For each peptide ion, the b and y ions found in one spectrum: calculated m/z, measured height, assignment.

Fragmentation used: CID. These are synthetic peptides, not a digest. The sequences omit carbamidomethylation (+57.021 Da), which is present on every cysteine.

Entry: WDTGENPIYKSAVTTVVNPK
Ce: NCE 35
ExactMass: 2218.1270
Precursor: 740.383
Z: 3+
       m/e  Rel. Int.        Ion
  229.1421          1       y4²⁺
  244.1656         10         y2
  278.6763          2       y5²⁺
  302.1135          9         b2
  329.2001          1       y6²⁺
  358.2085         19         y3
  379.7240          3       y7²⁺
  403.1612          6         b3
  429.2582          2       y8²⁺
  457.2769         43         y4
  460.1827          3         b4
  508.2928          3      y10²⁺
  556.3453         32         y5
  572.3402         13      y11²⁺
  589.2253          8         b5
  602.7853          6      b10²⁺
  646.3013          5      b11²⁺
  653.8719         10      y12²⁺
  657.3930         44         y6
  681.8199         47      b12²⁺
  703.2682         18         b6
  710.4139          4      y13²⁺
  731.3541         52      b13²⁺
  758.4407        100         y7
  781.8779         22      b14²⁺
  800.3210          3         b7
  815.9618         26      y15²⁺
  832.4017         15      b15²⁺
  857.5091         67         y8
  880.4831         10      y16²⁺
  881.9360          8      b16²⁺
  908.9938         38      y17²⁺
  913.4050         11         b8
  928.5462         10         y9
  931.4702         32      b17²⁺
  959.5176         91      y18²⁺
  988.4916         19      b18²⁺
 1015.5782         11        y10
 1017.0311         15      y19²⁺
 1037.0181          4      b19²⁺
 1076.4684         10         b9
 1143.6732          2        y11
 1204.5634          3        b10
 1362.6324          3        b12
 1461.7009          2        b13
//

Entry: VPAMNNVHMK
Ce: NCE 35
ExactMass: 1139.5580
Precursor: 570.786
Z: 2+
       m/e  Rel. Int.        Ion
  197.1284          2         b2
  268.1656          1         b3
  278.1533          4         y2
  371.6869          1       y6²⁺
  399.2061          1         b4
  415.2122          4         y3
  432.2133          5       b8²⁺
  437.2071          1       y7²⁺
  472.7257          6       y8²⁺
  497.7335          3       b9²⁺
  513.2490          2         b5
  514.2806          2         y4
  521.2521        100       y9²⁺
  627.2919          1         b6
  628.3235          3         y5
  726.3604          3         b7
  742.3665          9         y6
  863.4193          6         b8
  873.4070          9         y7
  944.4441         16         y8
  994.4597          4         b9
 1041.4968          3         y9
//

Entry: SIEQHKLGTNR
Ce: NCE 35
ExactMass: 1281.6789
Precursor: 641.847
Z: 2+
       m/e  Rel. Int.        Ion
  201.1234         14         b2
  330.1660         28         b3
  390.2096         21         y3
  413.2381         10       y7²⁺
  418.7349          7       b7²⁺
  447.2310         76         y4
  447.2456         21       b8²⁺
  458.2245         10         b4
  477.2674         21       y8²⁺
  541.7887         17       y9²⁺
  554.7909          7      b10²⁺
  560.3151         97         y5
  595.2834         55         b5
  598.3307         17      y10²⁺
  688.4100        100         y6
  723.3784         41         b6
  825.4689         66         y7
  836.4625         34         b7
  893.4839         14         b8
  953.5275         34         y8
 1082.5702         31         y9
 1108.5746         10        b10
//

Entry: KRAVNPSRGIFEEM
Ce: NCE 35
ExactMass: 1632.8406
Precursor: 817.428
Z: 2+
       m/e  Rel. Int.        Ion
  285.2033          5         b2
  356.2405          2         b3
  408.1435          3         y3
  441.2129          3       y7²⁺
  455.3089         12         b4
  483.7832          4       b9²⁺
  533.2553          4       y9²⁺
  540.3253          7      b10²⁺
  555.2119          5         y4
  569.3518         19         b5
  590.2768          2      y10²⁺
  613.8594          5      b11²⁺
  666.4045          6         b6
  668.2960          5         y5
  678.3807         84      b12²⁺
  725.3174          9         y6
  742.9020        100      b13²⁺
  753.4366         77         b7
  881.4186          3         y7
  909.5377         10         b8
  966.5591          1         b9
  968.4506          8         y8
 1065.5034         28         y9
 1079.6432          2        b10
 1179.5463         10        y10
 1226.7117          2        b11
 1278.6147          9        y11
 1349.6519         30        y12
//

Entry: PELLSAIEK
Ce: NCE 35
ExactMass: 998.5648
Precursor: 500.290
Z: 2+
       m/e  Rel. Int.        Ion
  227.1026         36         b2
  276.1554          3         y2
  340.1867         22         b3
  387.2420          4       y7²⁺
  389.2395          2         y3
  451.7633          3       y8²⁺
  453.2708          8         b4
  460.2766          5         y4
  540.3028          2         b5
  547.3086         29         y5
  611.3399          5         b6
  660.3926         35         y6
  724.4240          4         b7
  773.4767        100         y7
  853.4666          5         b8
  902.5193         18         y8
//

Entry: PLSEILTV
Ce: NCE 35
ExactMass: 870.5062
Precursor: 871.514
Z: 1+
       m/e  Rel. Int.        Ion
  298.1761          6         b3
  427.2187         29         b4
  540.3028         58         b5
  653.3868        100         b6
  661.3767          2         y6
  754.4345         68         b7
//

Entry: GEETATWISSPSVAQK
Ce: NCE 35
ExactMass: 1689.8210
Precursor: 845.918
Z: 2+
       m/e  Rel. Int.        Ion
  275.1714          2         y2
  316.1139          1         b3
  346.2085         12         y3
  417.1616          2         b4
  445.2769          2         y4
  488.1987          6         b5
  532.3090          1         y5
  589.2464          8         b6
  629.3617         64         y6
  688.3644          2      y13²⁺
  716.3937         62         y7
  752.8857          1      y14²⁺
  775.3257         22         b7
  803.4258        100         y8
  888.4098         33         b8
  916.5098         71         y9
  975.4418         30         b9
 1062.4739         22        b10
 1102.5891         36        y10
 1203.6368         31        y11
 1246.5586          2        b12
 1274.6740          5        y12
 1345.6271         17        b13
 1375.7216          2        y13
 1416.6642          5        b14
 1544.7228          7        b15
//

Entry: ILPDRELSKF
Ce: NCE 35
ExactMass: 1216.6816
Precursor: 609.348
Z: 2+
       m/e  Rel. Int.        Ion
  294.1812          9         y2
  298.1818          2       b5²⁺
  312.1736          2       y5²⁺
  324.2282          9         b3
  362.7030          2       b6²⁺
  381.2133         21         y3
  419.2451          2       b7²⁺
  439.2551          2         b4
  447.7376          2       y7²⁺
  462.7611          6       b8²⁺
  494.2973          5         y4
  496.2640          3       y8²⁺
  526.8086         54       b9²⁺
  552.8060        100       y9²⁺
  595.3562          2         b5
  724.3988         15         b6
  837.4828         54         b7
  894.4680         33         y7
  924.5149         23         b8
  991.5208          2         y8
 1052.6099          8         b9
 1104.6047          5         y9
//

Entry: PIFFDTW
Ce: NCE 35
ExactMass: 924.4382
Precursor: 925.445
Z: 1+
       m/e  Rel. Int.        Ion
  306.1448          4         y2
  358.2125         23         b3
  505.2809         23         b4
  568.2402          8         y4
  620.3079        100         b5
  715.3086         30         y5
  721.3555         82         b6
  828.3926          1         y6
//

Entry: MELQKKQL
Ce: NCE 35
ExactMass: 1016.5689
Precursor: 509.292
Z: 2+
       m/e  Rel. Int.        Ion
  260.1605         13         y2
  261.0904         56         b2
  322.7081          5       y5²⁺
  374.1744         18         b3
  379.2502        100       y6²⁺
  388.2554         28         y3
  443.7444         85       b7²⁺
  502.2330          8         b4
  516.3504         13         y4
  630.3279         10         b5
  644.4090         23         y5
  757.4930         64         y6
  758.4229         64         b6
  886.5356         10         y7
//